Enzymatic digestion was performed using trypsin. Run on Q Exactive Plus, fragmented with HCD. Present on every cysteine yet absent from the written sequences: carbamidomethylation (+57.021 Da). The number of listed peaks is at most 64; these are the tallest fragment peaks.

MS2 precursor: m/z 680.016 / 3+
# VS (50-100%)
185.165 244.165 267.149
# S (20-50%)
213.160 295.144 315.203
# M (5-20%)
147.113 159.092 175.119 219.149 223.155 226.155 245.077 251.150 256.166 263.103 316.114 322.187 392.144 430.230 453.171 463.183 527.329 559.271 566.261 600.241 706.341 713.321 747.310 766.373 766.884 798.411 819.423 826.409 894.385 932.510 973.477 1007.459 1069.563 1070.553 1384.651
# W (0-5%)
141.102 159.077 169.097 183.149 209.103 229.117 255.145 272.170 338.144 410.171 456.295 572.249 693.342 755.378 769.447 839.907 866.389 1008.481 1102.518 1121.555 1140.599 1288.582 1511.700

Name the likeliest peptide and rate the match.
  LVFFFDEAHLLFDEAPK (almost certain)

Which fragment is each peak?
ion	m/z
internal AP-CO	141.102
y1	147.113
internal AP	169.097
a2	185.165
internal AH	209.103
b2	213.160
internal HL-CO	223.155
y2-H2O	226.155
y2	244.165
internal DE	245.077
internal HL	251.150
internal FD	263.103
internal FF-CO	267.149
internal FF	295.144
y3	315.203
internal DEA	316.114
internal AHL	322.187
internal EAH	338.144
internal FDE	392.144
internal FFD	410.171
internal DEAH	453.171
internal FDEA	463.183
y5	559.271
y6	706.341
y13^2	766.373
y7	819.423
y14^2	839.907
y8	932.510
y9	1069.563
y10	1140.599

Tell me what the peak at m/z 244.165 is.
At m/z 244.165: y2, corresponding to the last 2 residues (PK), charge 1+.

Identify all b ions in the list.
b2.

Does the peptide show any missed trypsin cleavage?
No.